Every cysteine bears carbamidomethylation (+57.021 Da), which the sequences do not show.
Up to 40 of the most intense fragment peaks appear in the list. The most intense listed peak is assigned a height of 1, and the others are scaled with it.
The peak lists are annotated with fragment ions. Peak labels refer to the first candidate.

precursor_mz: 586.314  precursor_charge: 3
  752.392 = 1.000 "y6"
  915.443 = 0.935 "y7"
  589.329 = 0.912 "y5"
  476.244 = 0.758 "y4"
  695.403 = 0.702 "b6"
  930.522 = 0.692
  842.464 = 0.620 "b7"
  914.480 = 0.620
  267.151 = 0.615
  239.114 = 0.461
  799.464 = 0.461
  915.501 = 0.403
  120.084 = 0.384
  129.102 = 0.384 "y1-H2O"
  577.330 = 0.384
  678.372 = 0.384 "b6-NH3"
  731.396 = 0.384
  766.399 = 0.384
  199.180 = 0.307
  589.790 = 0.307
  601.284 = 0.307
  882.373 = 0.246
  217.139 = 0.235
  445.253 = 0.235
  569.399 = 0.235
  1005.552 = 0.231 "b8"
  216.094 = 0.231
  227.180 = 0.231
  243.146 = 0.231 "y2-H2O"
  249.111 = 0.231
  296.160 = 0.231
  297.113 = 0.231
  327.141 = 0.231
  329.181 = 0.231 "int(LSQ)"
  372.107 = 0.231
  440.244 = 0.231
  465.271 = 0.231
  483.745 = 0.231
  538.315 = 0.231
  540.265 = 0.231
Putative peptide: KLPVEQFYYLSQNK (confidence 90%)
Modifications: none | Share of listed intensity explained: 40% | Bonds covered: 5 of 13 | Measured neutral mass: 1755.920 Da | Order taken from the database: K1-Q6, S11-K14

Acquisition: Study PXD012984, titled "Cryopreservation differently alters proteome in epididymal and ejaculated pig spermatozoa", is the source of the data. Taxonomy: Sus scrofa domesticus. Proteolytic enzyme: trypsin. Note that the instrument was TripleTOF 5600.